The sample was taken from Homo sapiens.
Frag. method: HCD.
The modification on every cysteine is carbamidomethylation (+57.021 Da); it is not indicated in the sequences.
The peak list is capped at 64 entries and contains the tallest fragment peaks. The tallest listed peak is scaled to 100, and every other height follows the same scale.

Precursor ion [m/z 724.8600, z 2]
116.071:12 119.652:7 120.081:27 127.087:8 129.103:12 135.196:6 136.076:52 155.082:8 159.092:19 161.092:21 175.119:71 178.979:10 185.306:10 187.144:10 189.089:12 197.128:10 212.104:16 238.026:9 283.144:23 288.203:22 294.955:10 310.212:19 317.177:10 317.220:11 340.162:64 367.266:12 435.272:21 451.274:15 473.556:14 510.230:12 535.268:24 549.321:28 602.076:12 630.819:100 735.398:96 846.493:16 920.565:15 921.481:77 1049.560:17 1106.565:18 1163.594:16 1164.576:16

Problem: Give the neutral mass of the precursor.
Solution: A neutral mass of 1447.705 Da follows from (m/z − 1.00728) × 2.

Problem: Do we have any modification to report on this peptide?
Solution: No, nothing to report.

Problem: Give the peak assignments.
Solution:
  175.119 y1
  288.203 y2
  435.272 y3
  549.321 y4
  735.398 y5
  921.481 y6
  1049.560 y7
  1106.565 y8
  1163.594 y9
  630.819 y10^2
  189.089 b2
  510.230 b6-18
  161.092 a2
  127.087 internal-PG-28
  155.082 internal-PG
  212.104 internal-PGG
  340.162 internal-PGGQ
  120.081 immonium F
  159.092 immonium W

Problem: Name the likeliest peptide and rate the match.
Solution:
#1 TSPGGQWWNFLR - confident, 99%

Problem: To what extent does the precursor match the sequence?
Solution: The expected m/z is 724.8571, making the error +4.0 ppm.

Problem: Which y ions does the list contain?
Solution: y1, y2, y3, y4, y5, y6, y7, y8, y9 and y10.